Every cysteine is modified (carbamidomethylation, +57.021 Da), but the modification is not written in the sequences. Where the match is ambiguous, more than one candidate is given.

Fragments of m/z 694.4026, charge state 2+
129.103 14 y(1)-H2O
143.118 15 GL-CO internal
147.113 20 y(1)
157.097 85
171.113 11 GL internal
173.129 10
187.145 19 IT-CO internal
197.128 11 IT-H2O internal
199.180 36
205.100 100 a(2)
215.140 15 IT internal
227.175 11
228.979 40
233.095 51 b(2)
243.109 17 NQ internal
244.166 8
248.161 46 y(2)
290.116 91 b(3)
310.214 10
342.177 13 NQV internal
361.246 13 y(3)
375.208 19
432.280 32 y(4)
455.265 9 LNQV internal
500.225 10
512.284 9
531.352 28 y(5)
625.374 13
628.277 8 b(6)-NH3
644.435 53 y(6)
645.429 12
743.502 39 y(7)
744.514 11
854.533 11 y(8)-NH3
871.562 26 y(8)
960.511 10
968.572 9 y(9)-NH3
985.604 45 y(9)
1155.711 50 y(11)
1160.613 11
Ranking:
#1 TMGLNQVIVAITK (prob. 0.99)
Modifications: none | Elemental formula: C61H110N16O18S | Monoisotopic mass: 1386.7905 Da | Error: +0.1 ppm | Observed mass: 1386.791 Da

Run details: Proteolysis: trypsin. Tandem mass spectra were obtained on Orbitrap Exploris 480 by means of HCD fragmentation.